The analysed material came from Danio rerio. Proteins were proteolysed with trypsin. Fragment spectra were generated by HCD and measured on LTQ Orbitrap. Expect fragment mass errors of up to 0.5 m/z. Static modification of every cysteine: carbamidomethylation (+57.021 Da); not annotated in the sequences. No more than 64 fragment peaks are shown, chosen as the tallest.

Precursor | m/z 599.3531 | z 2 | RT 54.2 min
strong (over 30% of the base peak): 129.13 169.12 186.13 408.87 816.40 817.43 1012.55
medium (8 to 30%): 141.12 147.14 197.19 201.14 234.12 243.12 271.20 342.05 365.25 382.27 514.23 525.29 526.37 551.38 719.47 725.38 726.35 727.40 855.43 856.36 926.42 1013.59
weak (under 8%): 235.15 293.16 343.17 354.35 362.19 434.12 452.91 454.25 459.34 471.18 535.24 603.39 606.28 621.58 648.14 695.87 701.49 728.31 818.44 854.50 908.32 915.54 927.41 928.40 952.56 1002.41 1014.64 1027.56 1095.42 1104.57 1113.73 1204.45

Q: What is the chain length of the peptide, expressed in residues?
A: Residue count: 11.

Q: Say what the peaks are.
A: 147.14 = y1, 434.12 = y3, 535.24 = y4, 606.28 = y5, 719.47 = y6, 816.40 = y7, 408.87 = y7^2+, 915.54 = y8, 1012.55 = y9, 186.13 = b2, 382.27 = b4, 129.13 = y1-18, 701.49 = y6-18, 169.12 = b2-17, 365.25 = b4-17, 354.35 = a4, 817.43 = y7 isotope, 1013.59 = y9 isotope

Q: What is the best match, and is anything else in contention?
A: GKPVPLATWTK
Confidence in the match: 99%
Other contenders: n/a

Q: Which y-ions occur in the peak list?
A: y1, y3, y4, y5, y6, y7, y8 and y9.

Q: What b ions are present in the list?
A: b2 and b4.